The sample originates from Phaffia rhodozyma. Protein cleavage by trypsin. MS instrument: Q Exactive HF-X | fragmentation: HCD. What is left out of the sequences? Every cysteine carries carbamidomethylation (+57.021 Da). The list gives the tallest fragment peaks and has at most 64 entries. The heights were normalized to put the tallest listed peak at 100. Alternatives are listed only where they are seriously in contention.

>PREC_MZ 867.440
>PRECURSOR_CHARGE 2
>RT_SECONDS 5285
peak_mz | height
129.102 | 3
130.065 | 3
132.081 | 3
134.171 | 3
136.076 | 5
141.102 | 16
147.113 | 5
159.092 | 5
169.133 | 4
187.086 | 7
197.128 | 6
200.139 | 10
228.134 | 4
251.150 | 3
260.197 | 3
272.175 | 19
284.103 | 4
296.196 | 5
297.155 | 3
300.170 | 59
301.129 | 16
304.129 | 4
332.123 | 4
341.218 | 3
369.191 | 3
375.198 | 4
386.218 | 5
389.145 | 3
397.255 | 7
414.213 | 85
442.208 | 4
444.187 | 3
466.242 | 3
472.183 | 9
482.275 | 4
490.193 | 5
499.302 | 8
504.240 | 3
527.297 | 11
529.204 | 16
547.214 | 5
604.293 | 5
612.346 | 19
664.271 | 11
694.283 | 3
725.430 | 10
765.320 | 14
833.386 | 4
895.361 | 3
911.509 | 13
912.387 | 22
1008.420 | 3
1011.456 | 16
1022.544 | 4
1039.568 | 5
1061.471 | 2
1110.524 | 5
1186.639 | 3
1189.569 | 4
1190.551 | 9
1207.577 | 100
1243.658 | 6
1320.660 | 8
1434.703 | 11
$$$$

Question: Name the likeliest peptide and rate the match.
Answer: LWNLPVVFTCENNK (prob. 0.99)

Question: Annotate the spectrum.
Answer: 147.113 y1, 375.198 y3, 504.240 y4, 664.271 y5, 765.320 y6, 912.387 y7, 1011.456 y8, 1110.524 y9, 1207.577 y10, 604.293 y10++, 1320.660 y11, 1434.703 y12, 300.170 b2, 414.213 b3, 527.297 b4, 129.102 y1-H2O, 895.361 y7-NH3, 1189.569 y10-H2O, 1190.551 y10-NH3, 272.175 a2, 386.218 a3, 499.302 a4, 169.133 internal PV-CO, 197.128 internal PV, 200.139 internal NL-CO, 228.134 internal NL, 296.196 internal PVV, 301.129 internal WN, 159.092 imm W